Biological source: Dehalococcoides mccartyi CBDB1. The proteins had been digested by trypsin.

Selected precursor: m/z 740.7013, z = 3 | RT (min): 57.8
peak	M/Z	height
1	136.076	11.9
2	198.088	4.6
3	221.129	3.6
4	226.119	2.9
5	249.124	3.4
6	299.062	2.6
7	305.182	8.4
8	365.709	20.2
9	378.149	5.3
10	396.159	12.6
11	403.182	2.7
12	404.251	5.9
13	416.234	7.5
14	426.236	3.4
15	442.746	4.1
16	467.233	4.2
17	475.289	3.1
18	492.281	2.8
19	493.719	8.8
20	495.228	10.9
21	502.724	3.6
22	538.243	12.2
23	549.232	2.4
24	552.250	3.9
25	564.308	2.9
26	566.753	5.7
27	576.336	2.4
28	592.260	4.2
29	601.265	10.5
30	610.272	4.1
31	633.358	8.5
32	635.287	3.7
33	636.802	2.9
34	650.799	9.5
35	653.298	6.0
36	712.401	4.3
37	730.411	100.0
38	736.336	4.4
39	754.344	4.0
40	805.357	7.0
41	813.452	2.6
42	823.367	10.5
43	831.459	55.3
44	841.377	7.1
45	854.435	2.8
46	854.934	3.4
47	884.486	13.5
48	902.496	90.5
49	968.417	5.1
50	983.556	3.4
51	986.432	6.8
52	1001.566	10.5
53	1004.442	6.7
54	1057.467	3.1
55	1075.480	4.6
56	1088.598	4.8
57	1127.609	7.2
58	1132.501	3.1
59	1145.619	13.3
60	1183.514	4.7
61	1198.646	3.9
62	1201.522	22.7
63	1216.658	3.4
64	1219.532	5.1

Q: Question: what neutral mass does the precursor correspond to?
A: By the relation M = (m/z − 1.00728) × 3, M is 2219.082 Da.

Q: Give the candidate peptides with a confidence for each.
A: FTM(ox)VGTTSYAGSVATPGTAVGTK
Match confidence: firm
Runners-up: n/a

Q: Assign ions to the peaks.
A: 305.182 y3; 404.251 y4; 475.289 y5; 576.336 y6; 633.358 y7; 730.411 y8; 365.709 y8++; 831.459 y9; 416.234 y9++; 902.496 y10; 1001.566 y11; 1088.598 y12; 1145.619 y13; 1216.658 y14; 249.124 b2; 396.159 b3; 495.228 b4; 552.250 b5; 653.298 b6; 754.344 b7; 841.377 b8; 1004.442 b9; 1075.480 b10; 1132.501 b11; 1219.532 b12; 712.401 y8-H2O; 813.452 y9-H2O; 884.486 y10-H2O; 442.746 y10-H2O++; 983.556 y11-H2O; 492.281 y11-H2O++; 1127.609 y13-H2O; 564.308 y13-H2O++; 1198.646 y14-H2O; 854.435 y19-H2O++; 378.149 b3-H2O; 635.287 b6-H2O; 736.336 b7-H2O; 823.367 b8-H2O; 986.432 b9-H2O; 1057.467 b10-H2O; 1201.522 b12-H2O; 221.129 a2; 467.233 a4; 426.236 PGTAV internal; 136.076 imm(Y); 854.934 y19-H2O++ M+1

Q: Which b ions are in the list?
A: b2, b3, b4, b5, b6, b7, b8, b9, b10, b11 and b12.

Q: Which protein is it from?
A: Conserved domain protein (cbdbA1368, A0A916NZY3), residues 715 to 737.

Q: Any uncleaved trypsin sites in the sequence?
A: Count: 0.

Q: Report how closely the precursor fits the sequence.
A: Computed m/z 740.6999, giving +1.8 ppm error.